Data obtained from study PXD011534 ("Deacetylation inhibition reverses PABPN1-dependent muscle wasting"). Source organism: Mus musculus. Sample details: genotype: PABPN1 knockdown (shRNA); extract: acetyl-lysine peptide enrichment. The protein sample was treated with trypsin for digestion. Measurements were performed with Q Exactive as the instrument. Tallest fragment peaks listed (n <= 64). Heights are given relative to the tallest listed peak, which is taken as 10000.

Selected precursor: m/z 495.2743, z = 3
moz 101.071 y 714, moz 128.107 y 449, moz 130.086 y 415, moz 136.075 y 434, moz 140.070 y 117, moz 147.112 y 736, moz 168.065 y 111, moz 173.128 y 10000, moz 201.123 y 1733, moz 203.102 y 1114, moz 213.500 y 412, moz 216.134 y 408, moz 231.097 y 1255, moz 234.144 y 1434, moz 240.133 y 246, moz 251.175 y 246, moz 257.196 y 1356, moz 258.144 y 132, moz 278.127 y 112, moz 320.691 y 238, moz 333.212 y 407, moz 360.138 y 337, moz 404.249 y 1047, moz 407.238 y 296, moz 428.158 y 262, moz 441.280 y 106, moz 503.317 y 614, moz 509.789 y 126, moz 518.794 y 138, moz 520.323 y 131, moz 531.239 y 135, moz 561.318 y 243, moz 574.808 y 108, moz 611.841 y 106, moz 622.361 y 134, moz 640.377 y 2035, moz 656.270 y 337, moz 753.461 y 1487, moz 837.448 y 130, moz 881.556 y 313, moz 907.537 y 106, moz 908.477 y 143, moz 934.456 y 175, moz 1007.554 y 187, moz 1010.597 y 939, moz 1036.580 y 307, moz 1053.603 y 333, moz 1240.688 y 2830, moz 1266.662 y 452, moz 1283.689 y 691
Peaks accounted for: -
Suggested sequence: no peptide assigned
Observed mass: 1482.801 Da